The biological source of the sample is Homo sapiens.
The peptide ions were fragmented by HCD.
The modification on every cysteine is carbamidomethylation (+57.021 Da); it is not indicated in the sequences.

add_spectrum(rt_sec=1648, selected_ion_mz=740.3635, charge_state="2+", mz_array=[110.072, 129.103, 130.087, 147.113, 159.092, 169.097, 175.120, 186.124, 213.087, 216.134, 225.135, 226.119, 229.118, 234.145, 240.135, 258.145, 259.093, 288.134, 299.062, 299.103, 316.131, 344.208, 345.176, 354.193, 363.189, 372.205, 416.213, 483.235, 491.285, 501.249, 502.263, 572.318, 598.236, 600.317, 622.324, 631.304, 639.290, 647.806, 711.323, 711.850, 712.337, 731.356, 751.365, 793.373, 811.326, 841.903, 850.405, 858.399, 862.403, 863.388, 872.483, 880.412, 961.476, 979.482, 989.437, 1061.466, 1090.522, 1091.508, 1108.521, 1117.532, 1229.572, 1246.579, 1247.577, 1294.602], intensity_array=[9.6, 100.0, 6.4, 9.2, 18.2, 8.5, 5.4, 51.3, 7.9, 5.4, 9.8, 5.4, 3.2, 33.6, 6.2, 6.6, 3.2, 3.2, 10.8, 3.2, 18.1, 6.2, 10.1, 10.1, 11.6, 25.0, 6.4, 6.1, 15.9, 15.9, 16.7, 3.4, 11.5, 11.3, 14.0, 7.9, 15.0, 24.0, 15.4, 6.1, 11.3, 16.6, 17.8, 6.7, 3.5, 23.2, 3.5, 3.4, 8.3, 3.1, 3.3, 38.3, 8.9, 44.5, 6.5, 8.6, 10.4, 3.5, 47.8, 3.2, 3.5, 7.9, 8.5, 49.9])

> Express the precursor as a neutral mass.
1478.712 Da, which is the difference m/z − 1.00728 multiplied by 2.

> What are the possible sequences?
GKWEVEEMKESK (confident)

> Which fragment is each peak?
129.103: y1-H2O | 186.124: b2 | 1294.602: y10 | 1108.521: y9 | 979.482: y8 | 880.412: y7 | 234.145: y2 | 372.205: b3 | 647.806: y10^2+ | 159.092: immonium W | 316.131: int(WE) | 751.365: y6 | 731.356: precursor-H2O^2+ | 501.249: b4 | 491.285: y4 | 639.290: y10-NH3^2+ | 622.324: y5 | 363.189: y3 | 600.317: b5 | 712.337: b6-NH3 | 1090.522: y9-H2O | 354.193: b3-H2O | 345.176: y3-H2O | 147.113: y1 | 961.476: y8-H2O | 1247.577: b10 isotope | 169.097: b2-NH3 | 862.403: y7-H2O | 1246.579: b10 | 258.145: int(KE) | 989.437: b8 | 130.087: y1-NH3 | 344.208: a3 | 240.135: int(KE-H2O) | 483.235: b4-H2O | 711.850: y11^2+ | 216.134: y2-H2O | 1091.508: y9-NH3 | 572.318: a5 | 858.399: b7 | 259.093: int(EE) | 229.118: int(EV) | 288.134: int(WE-CO) | 1117.532: b9 | 863.388: y7-NH3

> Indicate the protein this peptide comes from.
Calnexin (CANX, P27824), residues 102 to 113.